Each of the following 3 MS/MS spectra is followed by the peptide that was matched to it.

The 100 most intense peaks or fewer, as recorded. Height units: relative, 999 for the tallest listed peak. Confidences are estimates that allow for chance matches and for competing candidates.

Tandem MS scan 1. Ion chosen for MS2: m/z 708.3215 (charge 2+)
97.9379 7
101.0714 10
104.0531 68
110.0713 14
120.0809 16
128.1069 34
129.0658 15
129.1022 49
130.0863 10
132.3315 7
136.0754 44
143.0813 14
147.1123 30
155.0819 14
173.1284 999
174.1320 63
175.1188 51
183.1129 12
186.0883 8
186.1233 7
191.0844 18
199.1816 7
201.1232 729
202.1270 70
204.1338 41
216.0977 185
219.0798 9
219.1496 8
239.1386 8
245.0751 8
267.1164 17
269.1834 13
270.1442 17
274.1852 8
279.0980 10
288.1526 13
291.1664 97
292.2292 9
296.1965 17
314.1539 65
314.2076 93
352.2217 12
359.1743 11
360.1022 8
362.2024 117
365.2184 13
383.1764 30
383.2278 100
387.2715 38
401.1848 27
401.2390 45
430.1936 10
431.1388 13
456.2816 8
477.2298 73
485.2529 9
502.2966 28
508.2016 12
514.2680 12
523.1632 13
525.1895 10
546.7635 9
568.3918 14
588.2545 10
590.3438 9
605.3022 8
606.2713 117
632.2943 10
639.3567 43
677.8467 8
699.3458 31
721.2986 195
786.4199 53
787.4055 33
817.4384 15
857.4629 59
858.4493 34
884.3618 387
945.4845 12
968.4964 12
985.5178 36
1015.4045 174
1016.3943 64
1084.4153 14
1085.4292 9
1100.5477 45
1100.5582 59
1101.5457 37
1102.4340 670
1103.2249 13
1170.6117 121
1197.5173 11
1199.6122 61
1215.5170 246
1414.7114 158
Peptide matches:
* SIISMYDEDASGK, probability 99%
Chemical formula: C59H94N14O24S
Mass error: -0.1 ppm
Share of listed intensity explained: 76%
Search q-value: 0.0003
Marked peaks: y1 147.1123, y2 204.1338, y3 291.1664, y4 362.2024, y5 477.2298, y6 606.2713, y7 721.2986, y8 884.3618, y9 1015.4045, y9(2+) 508.2016, y10 1102.4340, y11 1215.5170, b2 201.1232, b3 314.2076, b4 401.2390, y1-H2O 129.1022, y1-NH3 130.0863, y2-H2O 186.1233, y10-H2O 1084.4153, y11-H2O 1197.5173, b2-H2O 183.1129, b3-H2O 296.1965, b4-H2O 383.2278, b5-H2O 514.2680, a2 173.1284, int SM-CO 191.0844, int ASG 216.0977, int SM 219.0798, int DE 245.0751, int YD 279.0980, int DED 360.1022, int DEDA 431.1388, int YDED 523.1632, Imm-M 104.0531, Imm-Y 136.0754, a2 M+1 174.1320, b2 M+1 202.1270

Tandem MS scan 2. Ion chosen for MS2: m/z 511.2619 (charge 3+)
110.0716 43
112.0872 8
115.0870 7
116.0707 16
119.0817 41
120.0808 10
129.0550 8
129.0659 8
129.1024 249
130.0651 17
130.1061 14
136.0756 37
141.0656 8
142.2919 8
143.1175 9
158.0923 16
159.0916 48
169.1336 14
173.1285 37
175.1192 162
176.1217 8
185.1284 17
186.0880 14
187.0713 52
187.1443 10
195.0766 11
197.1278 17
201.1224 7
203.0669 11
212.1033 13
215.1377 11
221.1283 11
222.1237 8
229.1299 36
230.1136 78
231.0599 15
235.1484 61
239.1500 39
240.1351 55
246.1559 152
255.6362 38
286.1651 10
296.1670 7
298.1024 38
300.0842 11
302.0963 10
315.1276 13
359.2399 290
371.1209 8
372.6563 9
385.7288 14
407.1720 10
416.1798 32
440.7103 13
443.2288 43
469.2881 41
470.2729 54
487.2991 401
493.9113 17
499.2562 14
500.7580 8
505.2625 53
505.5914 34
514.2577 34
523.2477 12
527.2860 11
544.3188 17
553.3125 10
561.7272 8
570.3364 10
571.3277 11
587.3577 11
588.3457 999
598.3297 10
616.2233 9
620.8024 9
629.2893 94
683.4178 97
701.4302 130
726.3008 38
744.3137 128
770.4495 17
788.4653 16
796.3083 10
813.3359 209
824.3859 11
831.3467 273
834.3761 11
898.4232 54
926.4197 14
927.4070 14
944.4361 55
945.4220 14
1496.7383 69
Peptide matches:
* KQGEADDSLTQIAR, probability 99%
Chemical formula: C62H106N20O25
Mass error: +0.0 ppm
Share of listed intensity explained: 79%
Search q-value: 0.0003
Marked peaks: y1 175.1192, y2 246.1559, y3 359.2399, y4 487.2991, y5 588.3457, y6 701.4302, y7 788.4653, b4 443.2288, b5 514.2577, b6 629.2893, b7 744.3137, b7(2+) 372.6563, b8 831.3467, b8(2+) 416.1798, b9 944.4361, b10(2+) 523.2477, y1-NH3 158.0923, y2-NH3 229.1299, y4-H2O 469.2881, y4-NH3 470.2729, y5-H2O 570.3364, y5-NH3 571.3277, y5-NH3(2+) 286.1651, y6-H2O 683.4178, y7-H2O 770.4495, y7-H2O(2+) 385.7288, y9-H2O(2+) 500.7580, b2-H2O 239.1500, b2-NH3 240.1351, b2-H2O(2+) 120.0808, b3-H2O 296.1670, b7-H2O 726.3008, b8-H2O 813.3359, b8-H2O(2+) 407.1720, b9-H2O 926.4197, b9-NH3 927.4070, prec-H2O(3+) 505.2625, int SL-CO 173.1285, int IA 185.1284, int QG 186.0880, int GE 187.0713, int LT-CO 187.1443, int LT-H2O 197.1278, int SL 201.1224, int DS 203.0669, int TQ-H2O 212.1033, int LT 215.1377, int TQ 230.1136, int DD 231.0599, int ADD 302.0963, int QGE 315.1276, Imm-R-NH3 112.0872, y1 M+1 176.1217

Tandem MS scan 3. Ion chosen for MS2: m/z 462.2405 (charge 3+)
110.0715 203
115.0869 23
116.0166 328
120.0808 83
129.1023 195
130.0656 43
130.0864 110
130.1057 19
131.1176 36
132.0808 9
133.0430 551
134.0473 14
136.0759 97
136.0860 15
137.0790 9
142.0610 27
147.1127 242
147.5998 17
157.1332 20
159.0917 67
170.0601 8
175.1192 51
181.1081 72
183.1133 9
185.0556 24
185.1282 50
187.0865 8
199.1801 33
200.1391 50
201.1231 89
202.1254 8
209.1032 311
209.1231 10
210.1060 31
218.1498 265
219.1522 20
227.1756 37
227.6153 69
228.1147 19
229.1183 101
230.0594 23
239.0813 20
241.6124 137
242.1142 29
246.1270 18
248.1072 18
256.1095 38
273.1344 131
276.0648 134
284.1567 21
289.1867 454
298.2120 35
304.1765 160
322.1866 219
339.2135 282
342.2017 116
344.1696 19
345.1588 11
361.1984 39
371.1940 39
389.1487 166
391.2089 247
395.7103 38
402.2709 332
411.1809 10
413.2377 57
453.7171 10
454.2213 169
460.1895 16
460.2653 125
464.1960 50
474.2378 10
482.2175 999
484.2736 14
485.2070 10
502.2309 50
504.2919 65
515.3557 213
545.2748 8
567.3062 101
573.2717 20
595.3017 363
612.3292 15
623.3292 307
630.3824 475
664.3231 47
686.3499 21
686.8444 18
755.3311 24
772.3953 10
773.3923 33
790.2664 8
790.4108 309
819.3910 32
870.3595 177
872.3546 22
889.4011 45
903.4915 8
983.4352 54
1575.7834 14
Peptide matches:
* HALC[+57.0215]LC[+57.0215]DLIAAK, probability 99%
Chemical formula: C59H101N17O17S2
Mass error: -0.4 ppm
Share of listed intensity explained: 73%
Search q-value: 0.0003
Marked peaks: y1 147.1127, y2 218.1498, y3 289.1867, y4 402.2709, y5 515.3557, y6 630.3824, y7 790.4108, y7(2+) 395.7103, y8 903.4915, b2 209.1032, b3 322.1866, b4 482.2175, b4(2+) 241.6124, b5 595.3017, b6 755.3311, b7 870.3595, b8 983.4352, y1-H2O 129.1023, y1-NH3 130.0864, y2-H2O 200.1391, y2-NH3 201.1231, y7-H2O 772.3953, y7-NH3 773.3923, b3-H2O 304.1765, a2 181.1081, a4 454.2213, a5 567.3062, int AL-CO 157.1332, int AL 185.1282, int LI-CO 199.1801, int LI 227.1756, int DL 229.1183, int C[+57.0215]D 276.0648, int LIA 298.2120, int DLI 342.2017, int ALC[+57.0215] 345.1588, int LC[+57.0215]D 389.1487, int DLIA 413.2377, int LC[+57.0215]DL 502.2309, Imm-H 110.0715, Imm-C(cam) 133.0430, y1-H2O M+1 130.1057, Imm-C(cam) M+1 134.0473, y2-NH3 M+1 202.1254, b2 M+1 210.1060, y2 M+1 219.1522, b4(2+) M+1 242.1142

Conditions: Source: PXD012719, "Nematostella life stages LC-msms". The sample analysed here came from Nematostella vectensis. The protein sample was treated with trypsin for digestion. Instrument | Q Exactive. The peak lists were processed by MaxQuant, which moves fragments of known charge to their 1+ m/z.